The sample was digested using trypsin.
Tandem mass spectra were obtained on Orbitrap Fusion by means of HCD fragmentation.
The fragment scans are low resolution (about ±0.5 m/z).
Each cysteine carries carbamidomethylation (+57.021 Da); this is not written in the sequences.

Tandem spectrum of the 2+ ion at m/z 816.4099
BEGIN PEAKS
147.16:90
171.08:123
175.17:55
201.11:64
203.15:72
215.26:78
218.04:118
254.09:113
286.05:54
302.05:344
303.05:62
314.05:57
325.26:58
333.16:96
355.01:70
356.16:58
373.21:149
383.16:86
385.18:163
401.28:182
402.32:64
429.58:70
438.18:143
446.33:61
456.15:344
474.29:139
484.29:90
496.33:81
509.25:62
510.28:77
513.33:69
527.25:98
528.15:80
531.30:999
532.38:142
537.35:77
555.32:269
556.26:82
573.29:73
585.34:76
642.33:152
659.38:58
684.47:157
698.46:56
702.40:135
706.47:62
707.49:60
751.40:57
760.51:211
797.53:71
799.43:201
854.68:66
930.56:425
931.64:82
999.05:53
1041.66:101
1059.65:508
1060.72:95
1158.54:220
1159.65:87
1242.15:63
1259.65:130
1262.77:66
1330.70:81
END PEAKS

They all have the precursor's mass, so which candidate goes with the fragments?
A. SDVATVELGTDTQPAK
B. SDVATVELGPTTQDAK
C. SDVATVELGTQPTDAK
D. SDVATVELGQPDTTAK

Answer: C (SDVATVELGTQPTDAK). In terms of matched b and y ions, the counts are 15 for A, 15 for B, 17 for C and 14 for D.

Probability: 99%
Labelled peaks: 147.16 [y1], 175.17 [a2], 201.11 [y2-NH3], 203.15 [b2], 218.04 [y2], 302.05 [b3], 333.16 [y3], 373.21 [b4], 446.33 [a5], 456.15 [b5-H2O], 474.29 [b5], 513.33 [y5-H2O], 531.30 [y5], 532.38 [y5 13C], 555.32 [b6-H2O], 556.26 [b6-H2O 13C], 573.29 [b6], 642.33 [y6-NH3], 659.38 [y6], 684.47 [b7-H2O], 702.40 [b7], 706.47 [y14-H2O++], 760.51 [y7], 797.53 [b8-H2O], 799.43 [y8-H2O], 930.56 [y9], 931.64 [y9 13C], 1059.65 [y10], 1060.72 [y10 13C], 1158.54 [y11], 1159.65 [y11 13C], 1259.65 [y12], 1330.70 [y13]